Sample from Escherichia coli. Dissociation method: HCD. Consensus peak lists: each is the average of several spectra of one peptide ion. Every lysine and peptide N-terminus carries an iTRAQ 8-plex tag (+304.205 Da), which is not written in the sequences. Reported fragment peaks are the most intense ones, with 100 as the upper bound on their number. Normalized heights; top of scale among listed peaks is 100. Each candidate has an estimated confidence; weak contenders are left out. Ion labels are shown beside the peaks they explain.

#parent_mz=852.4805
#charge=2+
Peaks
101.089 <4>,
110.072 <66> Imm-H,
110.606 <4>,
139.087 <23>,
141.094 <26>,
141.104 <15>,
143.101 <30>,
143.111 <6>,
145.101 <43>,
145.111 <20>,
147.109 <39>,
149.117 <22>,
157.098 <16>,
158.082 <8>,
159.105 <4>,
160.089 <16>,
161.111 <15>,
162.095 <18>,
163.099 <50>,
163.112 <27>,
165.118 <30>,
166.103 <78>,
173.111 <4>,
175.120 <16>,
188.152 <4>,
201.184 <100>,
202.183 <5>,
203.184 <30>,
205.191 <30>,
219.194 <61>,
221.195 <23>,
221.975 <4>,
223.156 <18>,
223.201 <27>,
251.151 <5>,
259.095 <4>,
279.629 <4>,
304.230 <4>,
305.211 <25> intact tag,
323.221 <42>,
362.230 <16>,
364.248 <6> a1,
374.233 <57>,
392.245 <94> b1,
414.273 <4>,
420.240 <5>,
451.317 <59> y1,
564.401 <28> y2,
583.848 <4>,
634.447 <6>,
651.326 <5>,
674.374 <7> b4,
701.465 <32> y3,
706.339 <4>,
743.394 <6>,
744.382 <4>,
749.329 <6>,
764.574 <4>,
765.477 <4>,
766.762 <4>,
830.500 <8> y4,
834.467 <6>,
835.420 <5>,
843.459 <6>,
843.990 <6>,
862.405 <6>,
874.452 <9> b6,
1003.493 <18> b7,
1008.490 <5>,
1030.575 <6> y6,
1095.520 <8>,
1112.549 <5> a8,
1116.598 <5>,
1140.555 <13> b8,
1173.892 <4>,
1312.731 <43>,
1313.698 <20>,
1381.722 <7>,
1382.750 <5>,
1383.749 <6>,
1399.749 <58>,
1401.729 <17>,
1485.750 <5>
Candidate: SPNAAEEHLK - near certain, 99%
Calculated mass: 1702.9464 Da; Protein match: LexA repressor (lexA, P0A7C2); Residues: 39-48; Protein's organism: Escherichia coli; Residues whose order the peaks leave open: P2-A4, A5-E6